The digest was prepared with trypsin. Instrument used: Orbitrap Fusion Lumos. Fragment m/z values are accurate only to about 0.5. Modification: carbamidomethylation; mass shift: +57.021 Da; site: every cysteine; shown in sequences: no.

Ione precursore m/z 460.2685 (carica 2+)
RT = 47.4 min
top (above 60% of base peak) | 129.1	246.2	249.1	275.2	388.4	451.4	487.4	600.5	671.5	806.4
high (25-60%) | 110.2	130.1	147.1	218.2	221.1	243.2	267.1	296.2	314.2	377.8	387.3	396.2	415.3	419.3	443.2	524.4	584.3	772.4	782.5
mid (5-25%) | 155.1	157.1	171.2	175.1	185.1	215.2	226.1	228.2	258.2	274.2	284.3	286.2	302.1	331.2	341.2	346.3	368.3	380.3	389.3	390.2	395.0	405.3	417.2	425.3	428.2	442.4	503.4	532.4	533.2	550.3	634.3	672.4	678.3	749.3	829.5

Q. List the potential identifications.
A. M[+15.9949]TAIVLGAK (secure, 99%)

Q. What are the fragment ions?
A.
y1-18	129.1
y1	147.1
y2	218.2
a2	221.1
b2	249.1
y3-17	258.2
y3	275.2
b3-18	302.1
y4	388.4
y4 isotope	389.3
a4	405.3
b4-18	415.3
p-18^2+	451.4
y5	487.4
b5	532.4
y6	600.5
y7	671.5
y7 isotope	672.4
y8	772.4

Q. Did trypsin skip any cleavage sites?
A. It has none.

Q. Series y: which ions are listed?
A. y1, y2, y3, y4, y5, y6, y7 and y8.